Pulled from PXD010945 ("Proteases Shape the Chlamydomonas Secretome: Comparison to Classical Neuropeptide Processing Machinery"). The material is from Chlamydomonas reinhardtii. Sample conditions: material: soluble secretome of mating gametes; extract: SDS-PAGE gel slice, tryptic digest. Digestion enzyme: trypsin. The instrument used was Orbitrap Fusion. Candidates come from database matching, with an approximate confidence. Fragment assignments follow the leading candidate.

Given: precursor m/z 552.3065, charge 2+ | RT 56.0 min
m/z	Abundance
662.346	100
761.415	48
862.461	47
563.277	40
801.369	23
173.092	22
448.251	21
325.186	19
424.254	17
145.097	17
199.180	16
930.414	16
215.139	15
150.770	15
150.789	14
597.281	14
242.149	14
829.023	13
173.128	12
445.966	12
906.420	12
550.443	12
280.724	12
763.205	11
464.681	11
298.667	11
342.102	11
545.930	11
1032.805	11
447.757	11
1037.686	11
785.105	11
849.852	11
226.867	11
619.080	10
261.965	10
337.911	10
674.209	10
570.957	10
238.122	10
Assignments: 448.251 -> y4; 563.277 -> y5 +D; 662.346 -> y6 +V; 761.415 -> y7 +V; 862.461 -> y8 +T; 242.149 -> b3 +GAL; 325.186 -> b4-H2O; 424.254 -> b5-H2O; 145.097 -> int(TA-CO); 173.092 -> int(TA); 215.139 -> int(LT)
Ranked matches:
- GALTVVDTATR (0.99)
Mods: none
Elemental formula: C46H82N14O17
Precursor error: +0.2 ppm
Share of listed intensity explained: 51%
Bonds covered: 5 of 10
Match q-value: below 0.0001
Stretches of unproven order: G1-L3, T8-R11